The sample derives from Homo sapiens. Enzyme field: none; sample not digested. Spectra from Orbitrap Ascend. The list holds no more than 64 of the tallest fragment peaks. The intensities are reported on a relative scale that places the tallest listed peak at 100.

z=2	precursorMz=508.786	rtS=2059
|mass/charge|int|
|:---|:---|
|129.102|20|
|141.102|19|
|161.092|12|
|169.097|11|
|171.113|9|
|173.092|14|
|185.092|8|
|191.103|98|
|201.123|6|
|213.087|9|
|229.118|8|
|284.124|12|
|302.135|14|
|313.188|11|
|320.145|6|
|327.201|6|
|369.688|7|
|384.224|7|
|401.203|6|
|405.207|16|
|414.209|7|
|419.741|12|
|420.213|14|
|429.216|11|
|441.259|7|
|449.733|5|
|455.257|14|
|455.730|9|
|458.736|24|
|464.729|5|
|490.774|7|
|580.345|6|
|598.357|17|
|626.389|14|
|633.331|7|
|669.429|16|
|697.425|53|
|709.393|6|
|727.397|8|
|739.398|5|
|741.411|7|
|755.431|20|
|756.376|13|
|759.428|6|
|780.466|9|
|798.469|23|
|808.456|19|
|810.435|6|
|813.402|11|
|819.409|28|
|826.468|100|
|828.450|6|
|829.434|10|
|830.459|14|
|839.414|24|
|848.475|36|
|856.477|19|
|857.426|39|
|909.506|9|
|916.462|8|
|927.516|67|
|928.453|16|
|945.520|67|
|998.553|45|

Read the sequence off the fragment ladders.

The neutral mass of the precursor (m/z 508.786, 2+) is 1015.557 Da.

y series, reading in from the C-terminus, initial value water plus a proton (19.018):
y2 191.103: +172.085 = a gap consistent with A + T
y3 320.145: +129.042 = E
y 848.475: +528.330 = a gap of unknown composition
y 945.520: +97.045 = P
Last y -> MH+ (whole peptide): 71.04 = A

b ladder, read from the N-terminal end, beginning with a proton (1.007):
b2 169.097: +168.090 = a gap consistent with A + P
b4 384.224: +215.127 = a gap consistent with K + S
b6 598.357: +214.133 = a gap consistent with L/I + T
b7 697.425: +99.068 = V
b8 826.468: +129.043 = E
b9 927.516: +101.048 = T
From the last b ion to the whole peptide (MH+ - H2O): 71.04 = A

The steps fix AP<gap 215.127><gap 214.133>VETA, where a mass stands for residues that they leave open.

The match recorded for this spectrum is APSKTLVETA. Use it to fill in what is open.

215.127: SK, 215.127 by calculation
214.133: TL, 214.132 by calculation
Its calculated mass is 1015.555 Da, and the precursor gives 1015.557.

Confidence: very high, 99%
Identified fragments:
  141.102 a2
  169.097 b2
  173.092 y2-H2O
  185.092 int PS
  191.103 y2
  201.123 int VE-CO
  229.118 int VE
  302.135 y3-H2O
  313.188 int PSK
  320.145 y3
  384.224 b4
  401.203 y4-H2O
  455.257 b9-H2O 2+
  580.345 b6-H2O
  598.357 b6
  626.389 int PSKTLV
  669.429 a7
  697.425 b7
  798.469 a8
  808.456 b8-H2O
  826.468 b8
  830.459 y8-H2O
  848.475 y8
  909.506 b9-H2O
  927.516 b9
  945.520 y9